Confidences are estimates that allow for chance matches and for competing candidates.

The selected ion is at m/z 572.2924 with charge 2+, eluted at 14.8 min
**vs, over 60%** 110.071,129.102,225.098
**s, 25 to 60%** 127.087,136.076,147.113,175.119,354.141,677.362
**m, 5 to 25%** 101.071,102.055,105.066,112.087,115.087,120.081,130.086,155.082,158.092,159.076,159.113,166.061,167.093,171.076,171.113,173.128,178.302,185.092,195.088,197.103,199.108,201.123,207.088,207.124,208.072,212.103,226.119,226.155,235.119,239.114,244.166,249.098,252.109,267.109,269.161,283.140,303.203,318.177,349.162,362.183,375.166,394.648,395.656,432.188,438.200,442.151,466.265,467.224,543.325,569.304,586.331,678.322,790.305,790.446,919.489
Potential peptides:
  SHELPNYGVK | 0.99
Modified residues: none; Calculated mass: 1142.5720 Da; Error: -1.6 ppm; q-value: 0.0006; Protein match: Large ribosomal subunit protein uL18 (O3P69_003432, A0AAW0UGN9); Observed mass: 1142.570 Da; Cleavage: one end was not made by the enzyme; Stretches of unproven order: S1-H2, P5-N6, G8-V9
Annotated peaks: 102.055 -> imm(E), 110.071 -> imm(H), 129.102 -> y1-H2O, 130.086 -> y1-NH3, 136.076 -> imm(Y), 147.113 -> y1, 197.103 -> a2, 207.088 -> b2-H2O, 225.098 -> b2, 303.203 -> y3, 354.141 -> b3, 375.166 -> internal PNY, 432.188 -> internal PNYG, 466.265 -> y4, 467.224 -> b4, 677.362 -> y6, 678.322 -> b6, 790.446 -> y7, 919.489 -> y8

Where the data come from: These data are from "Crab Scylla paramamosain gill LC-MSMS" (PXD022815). The material is from Scylla paramamosain. Protease: trypsin. Instrument: Orbitrap Fusion Lumos (fragmentation by HCD).